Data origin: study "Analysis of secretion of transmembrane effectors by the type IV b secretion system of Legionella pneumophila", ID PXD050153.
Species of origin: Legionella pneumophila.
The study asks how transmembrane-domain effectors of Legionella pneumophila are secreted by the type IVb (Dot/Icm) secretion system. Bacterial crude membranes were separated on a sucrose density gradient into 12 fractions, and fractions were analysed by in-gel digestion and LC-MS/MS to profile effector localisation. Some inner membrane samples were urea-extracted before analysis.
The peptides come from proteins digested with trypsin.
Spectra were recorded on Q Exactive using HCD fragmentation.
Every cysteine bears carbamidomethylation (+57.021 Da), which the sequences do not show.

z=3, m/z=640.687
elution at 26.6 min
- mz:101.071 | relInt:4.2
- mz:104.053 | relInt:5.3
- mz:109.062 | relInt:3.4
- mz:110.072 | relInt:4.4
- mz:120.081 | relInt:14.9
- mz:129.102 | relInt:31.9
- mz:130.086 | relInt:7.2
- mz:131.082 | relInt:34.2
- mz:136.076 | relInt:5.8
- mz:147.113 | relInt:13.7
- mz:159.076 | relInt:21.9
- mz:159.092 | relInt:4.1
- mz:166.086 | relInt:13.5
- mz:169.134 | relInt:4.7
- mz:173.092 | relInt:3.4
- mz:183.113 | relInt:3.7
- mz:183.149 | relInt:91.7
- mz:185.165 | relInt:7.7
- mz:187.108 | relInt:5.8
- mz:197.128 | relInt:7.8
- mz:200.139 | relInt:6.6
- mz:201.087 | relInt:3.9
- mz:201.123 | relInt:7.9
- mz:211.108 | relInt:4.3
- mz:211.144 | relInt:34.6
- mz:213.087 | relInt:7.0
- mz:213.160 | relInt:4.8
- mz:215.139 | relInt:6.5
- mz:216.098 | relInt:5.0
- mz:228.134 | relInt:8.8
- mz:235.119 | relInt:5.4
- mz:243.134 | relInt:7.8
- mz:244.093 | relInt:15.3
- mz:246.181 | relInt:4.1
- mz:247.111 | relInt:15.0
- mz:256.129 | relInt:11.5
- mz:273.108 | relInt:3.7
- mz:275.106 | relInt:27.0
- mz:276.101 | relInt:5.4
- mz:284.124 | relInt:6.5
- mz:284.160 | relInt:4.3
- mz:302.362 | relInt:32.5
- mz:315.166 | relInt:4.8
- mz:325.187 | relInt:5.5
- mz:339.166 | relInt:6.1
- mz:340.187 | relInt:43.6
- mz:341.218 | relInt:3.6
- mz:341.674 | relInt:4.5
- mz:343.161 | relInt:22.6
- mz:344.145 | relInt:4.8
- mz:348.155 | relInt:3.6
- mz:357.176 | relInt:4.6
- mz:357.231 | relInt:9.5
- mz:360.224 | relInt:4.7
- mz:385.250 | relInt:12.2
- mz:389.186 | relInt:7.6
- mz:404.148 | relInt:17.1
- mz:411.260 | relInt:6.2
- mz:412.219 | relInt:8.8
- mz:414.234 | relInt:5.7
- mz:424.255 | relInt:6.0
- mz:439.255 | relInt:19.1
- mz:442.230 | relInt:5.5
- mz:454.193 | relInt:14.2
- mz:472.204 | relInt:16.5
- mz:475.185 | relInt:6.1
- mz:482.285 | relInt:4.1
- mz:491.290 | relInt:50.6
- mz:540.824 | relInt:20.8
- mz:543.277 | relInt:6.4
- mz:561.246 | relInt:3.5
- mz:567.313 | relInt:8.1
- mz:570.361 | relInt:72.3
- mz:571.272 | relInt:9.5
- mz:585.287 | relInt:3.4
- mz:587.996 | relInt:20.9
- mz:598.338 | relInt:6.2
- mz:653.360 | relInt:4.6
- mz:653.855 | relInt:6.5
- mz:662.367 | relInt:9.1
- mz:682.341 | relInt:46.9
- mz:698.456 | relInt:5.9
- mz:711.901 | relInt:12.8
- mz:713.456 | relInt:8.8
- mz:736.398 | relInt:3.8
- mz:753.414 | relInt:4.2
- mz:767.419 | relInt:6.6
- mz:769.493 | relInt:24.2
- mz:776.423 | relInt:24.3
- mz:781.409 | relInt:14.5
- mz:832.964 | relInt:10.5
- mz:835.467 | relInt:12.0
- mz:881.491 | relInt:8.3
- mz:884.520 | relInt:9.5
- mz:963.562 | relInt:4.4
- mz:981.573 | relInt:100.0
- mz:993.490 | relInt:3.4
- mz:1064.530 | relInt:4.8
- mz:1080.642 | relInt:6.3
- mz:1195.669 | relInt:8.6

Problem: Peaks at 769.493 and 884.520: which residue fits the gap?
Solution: The gap is 115.027, which matches aspartate (D), residue mass 115.027.

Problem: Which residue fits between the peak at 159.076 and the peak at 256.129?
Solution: It works out to 97.053, which fits proline (P) (residue mass 97.053).

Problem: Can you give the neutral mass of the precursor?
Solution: Neutral mass: 1919.039 Da; formula: (m/z − 1.00728) × 3.

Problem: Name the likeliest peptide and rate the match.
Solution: SAPIEVQDVPDAKPLNVK (99%)

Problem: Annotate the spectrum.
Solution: 101.071 (imm(Q)) | 129.102 (y1-H2O) | 130.086 (y1-NH3) | 131.082 (a2) | 147.113 (y1) | 159.076 (b2) | 228.134 (a3) | 246.181 (y2) | 256.129 (b3) | 284.124 (int(PDA)) | 315.166 (int(DAK)) | 325.187 (int(PLN)) | 339.166 (int(EVQ-H2O)) | 340.187 (int(PIE)) | 341.218 (y6-NH3^2) | 343.161 (int(VQD)) | 357.176 (int(EVQ)) | 360.224 (y3) | 385.250 (y7^2) | 412.219 (int(PDAK)) | 424.255 (int(PLNV)) | 439.255 (int(PIEV)) | 442.230 (int(VQDV)) | 472.204 (int(EVQD)) | 482.285 (y9-H2O^2) | 491.290 (y9^2) | 540.824 (y10^2) | 567.313 (int(PIEVQ)) | 570.361 (y5) | 587.996 (y16^3) | 598.338 (y11^2) | 653.360 (y12-H2O^2) | 653.855 (y12-NH3^2) | 662.367 (y12^2) | 682.341 (int(PIEVQD)) | 698.456 (y6) | 711.901 (y13^2) | 767.419 (y14-H2O^2) | 769.493 (y7) | 776.423 (y14^2) | 832.964 (y15^2) | 881.491 (y16^2) | 884.520 (y8) | 963.562 (y9-H2O) | 981.573 (y9) | 1080.642 (y10) | 1195.669 (y11)